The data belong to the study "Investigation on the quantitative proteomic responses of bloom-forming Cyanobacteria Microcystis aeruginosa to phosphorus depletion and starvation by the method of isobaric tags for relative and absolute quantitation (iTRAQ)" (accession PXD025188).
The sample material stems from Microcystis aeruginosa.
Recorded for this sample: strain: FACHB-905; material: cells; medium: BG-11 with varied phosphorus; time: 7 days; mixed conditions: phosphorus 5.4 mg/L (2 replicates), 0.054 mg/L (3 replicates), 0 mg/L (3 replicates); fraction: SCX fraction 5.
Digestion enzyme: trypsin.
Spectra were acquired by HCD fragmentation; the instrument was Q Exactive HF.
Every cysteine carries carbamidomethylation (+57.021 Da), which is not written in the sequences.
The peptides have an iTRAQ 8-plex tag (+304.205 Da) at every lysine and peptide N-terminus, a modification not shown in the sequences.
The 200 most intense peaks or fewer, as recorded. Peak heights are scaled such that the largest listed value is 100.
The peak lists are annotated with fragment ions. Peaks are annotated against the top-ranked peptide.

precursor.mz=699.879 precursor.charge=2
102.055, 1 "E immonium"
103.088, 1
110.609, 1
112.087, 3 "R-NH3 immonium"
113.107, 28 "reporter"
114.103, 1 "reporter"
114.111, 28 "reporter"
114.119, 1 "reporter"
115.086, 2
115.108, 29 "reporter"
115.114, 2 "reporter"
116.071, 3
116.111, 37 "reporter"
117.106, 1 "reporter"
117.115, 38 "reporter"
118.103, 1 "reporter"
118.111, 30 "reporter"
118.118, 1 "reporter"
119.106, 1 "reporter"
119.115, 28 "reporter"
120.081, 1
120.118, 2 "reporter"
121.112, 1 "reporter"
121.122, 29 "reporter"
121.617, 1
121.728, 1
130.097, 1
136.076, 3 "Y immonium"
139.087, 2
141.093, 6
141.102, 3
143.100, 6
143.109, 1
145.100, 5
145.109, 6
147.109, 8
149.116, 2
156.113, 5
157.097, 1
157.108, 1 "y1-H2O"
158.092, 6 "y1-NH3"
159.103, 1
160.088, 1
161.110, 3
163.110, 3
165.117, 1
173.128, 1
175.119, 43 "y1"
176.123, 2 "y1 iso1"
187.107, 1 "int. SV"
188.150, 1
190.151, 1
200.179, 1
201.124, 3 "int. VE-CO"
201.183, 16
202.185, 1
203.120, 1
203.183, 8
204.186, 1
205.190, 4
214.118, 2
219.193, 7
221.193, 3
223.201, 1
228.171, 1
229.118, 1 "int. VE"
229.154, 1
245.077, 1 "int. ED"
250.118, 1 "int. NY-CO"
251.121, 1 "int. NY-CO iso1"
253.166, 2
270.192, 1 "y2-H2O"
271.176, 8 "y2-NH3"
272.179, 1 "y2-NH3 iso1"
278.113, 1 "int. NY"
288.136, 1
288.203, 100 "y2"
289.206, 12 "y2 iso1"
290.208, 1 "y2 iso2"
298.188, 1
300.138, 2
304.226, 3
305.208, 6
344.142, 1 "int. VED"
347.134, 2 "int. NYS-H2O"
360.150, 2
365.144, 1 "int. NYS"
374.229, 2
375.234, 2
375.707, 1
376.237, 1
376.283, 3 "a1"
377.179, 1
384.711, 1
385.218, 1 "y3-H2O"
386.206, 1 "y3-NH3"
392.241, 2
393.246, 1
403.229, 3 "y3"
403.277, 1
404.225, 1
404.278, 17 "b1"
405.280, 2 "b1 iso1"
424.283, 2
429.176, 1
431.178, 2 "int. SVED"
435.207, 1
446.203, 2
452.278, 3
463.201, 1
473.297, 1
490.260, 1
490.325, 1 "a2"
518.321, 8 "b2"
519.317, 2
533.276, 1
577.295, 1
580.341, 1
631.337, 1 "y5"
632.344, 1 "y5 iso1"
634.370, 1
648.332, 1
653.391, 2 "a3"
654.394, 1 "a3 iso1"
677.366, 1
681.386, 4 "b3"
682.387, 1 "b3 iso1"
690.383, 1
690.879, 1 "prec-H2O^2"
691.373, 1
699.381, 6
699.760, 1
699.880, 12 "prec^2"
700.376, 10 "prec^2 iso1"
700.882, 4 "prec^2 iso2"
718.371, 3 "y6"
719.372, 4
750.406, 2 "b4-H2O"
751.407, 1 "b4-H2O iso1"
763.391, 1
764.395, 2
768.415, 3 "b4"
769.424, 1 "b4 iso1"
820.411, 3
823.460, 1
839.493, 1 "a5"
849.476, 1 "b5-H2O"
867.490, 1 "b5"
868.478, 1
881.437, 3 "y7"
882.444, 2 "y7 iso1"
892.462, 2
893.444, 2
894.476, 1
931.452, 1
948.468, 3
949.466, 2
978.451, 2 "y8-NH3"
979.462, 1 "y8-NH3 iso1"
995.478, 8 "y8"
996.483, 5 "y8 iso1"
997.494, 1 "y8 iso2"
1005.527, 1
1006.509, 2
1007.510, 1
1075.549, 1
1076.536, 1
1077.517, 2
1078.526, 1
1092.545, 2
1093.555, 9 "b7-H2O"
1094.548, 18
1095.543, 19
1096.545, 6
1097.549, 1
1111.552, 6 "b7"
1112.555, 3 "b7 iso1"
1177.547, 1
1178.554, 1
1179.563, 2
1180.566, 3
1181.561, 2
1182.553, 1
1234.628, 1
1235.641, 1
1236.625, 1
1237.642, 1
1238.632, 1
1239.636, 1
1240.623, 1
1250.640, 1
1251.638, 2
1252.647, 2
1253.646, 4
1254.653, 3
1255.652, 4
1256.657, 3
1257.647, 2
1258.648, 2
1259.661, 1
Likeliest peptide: VNYSVEDIR (prob. 99%)
Theoretical neutral mass: 1397.7457 Da; Explained intensity: 68%; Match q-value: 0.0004; Taxon: Microcystis aeruginosa
Probably co-isolated: FQTAASLSDR (2+), giving y3 377.179, y4 490.260, y5 577.295, b2 580.341, y6 648.332, y8 820.411, b5 823.460, y9 948.468